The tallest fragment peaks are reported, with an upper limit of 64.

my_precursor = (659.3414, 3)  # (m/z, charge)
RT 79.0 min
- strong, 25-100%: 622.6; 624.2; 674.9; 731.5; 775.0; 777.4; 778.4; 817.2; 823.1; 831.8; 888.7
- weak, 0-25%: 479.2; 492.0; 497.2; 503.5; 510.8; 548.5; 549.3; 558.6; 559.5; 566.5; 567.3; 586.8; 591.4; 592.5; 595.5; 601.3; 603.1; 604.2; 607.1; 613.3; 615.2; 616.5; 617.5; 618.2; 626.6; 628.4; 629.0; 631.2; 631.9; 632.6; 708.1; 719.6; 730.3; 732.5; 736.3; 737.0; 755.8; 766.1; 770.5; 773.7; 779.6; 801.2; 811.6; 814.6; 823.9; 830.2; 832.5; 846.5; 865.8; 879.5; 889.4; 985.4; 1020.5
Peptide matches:
- EALNSLSQLSYSTSSSK[+8.0142]R[+10.0083]	confident, 99%
Molecular formula: C69[13C]12H136N18[15N]6O32
Protein: Ankycorbin (RAI14, Q9P0K7)
Observed mass: 1975.002 Da
Order taken from the database: E1-A2, S7-Q8, S10-Y11, S12-R18
Interpreted peaks: 770.5 (y7), 1020.5 (y9 +SY), 510.8 (y9^2), 567.3 (y10^2 +L), 674.9 (y12^2 +SQ), 731.5 (y13^2 +L), 775.0 (y14^2 +S), 831.8 (y15^2 +N), 888.7 (y16^2 +L), 628.4 (b6), 879.5 (y16-H2O^2), 497.2 (b5-H2O)

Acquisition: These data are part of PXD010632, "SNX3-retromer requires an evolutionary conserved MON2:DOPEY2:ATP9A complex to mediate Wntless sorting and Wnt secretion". Taxon: Homo sapiens. The study identifies interaction partners of the retromer-associated sorting nexin SNX3 in human cells to understand how SNX3-retromer sorts the Wnt chaperone Wntless. GFP, GFP-SNX3 and GFP-SNX12 expressing RPE-1 cells were SILAC-labelled, immunoisolated with GFP traps, pooled and analysed together in one multiplexed LC-MS/MS dataset. Sample details: strain: RPE-1; material: cell lysate; extract: GFP nanotrap immunoprecipitation; silac channels: GFP (light), GFP-SNX3 (medium), GFP-SNX12 (heavy). Peptides were generated by digestion with trypsin. Run on LTQ Orbitrap Velos, fragmented with CID. Fragments were measured at unit resolution, so match them within 0.5 m/z.